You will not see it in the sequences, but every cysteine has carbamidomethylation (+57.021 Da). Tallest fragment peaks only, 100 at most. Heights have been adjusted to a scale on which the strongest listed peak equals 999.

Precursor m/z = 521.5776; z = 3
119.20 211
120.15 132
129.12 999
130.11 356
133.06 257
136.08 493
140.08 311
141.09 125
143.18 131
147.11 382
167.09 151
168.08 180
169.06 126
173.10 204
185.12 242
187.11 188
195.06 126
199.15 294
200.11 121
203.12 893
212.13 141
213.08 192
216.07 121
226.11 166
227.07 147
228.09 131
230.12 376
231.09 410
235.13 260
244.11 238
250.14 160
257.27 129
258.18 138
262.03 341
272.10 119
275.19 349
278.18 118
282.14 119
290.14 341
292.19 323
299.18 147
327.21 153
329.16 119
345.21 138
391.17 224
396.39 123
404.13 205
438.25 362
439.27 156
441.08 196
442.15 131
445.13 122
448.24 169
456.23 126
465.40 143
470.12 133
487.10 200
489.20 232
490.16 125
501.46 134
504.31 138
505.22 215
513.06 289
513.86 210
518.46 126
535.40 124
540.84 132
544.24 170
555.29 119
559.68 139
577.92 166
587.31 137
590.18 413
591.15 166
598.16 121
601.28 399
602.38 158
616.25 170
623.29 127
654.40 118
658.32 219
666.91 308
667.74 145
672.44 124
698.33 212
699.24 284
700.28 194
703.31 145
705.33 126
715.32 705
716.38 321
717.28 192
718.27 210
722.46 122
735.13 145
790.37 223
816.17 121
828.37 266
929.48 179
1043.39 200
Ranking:
#1 TECENTLNYYKK	99%
PTMs: only the fixed ones; Formula: C67H103N17O24S; Calculated monoisotopic mass: 1561.7083 Da; Explained intensity: 33%; Measured neutral mass: 1561.711 Da
Labelled peaks:
129.12,y_1-H2O
203.12,a_2
715.32,y_5
136.08,imm. Y
231.09,b_2
601.28,y_4
147.11,y_1
438.25,y_3
275.19,y_2
716.38,y_5 13C
666.91,y_10²⁺
828.37,y_6
391.17,b_3
698.33,y_5-NH3
213.08,b_2-H2O
929.48,y_7
602.38,y_4 13C
465.40,y_7²⁺
258.18,y_2-NH3

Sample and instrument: The biological source of the sample is Plasmodium berghei anka. Sample details: strain: ANKA. Fragment tolerance: 0.5 m/z.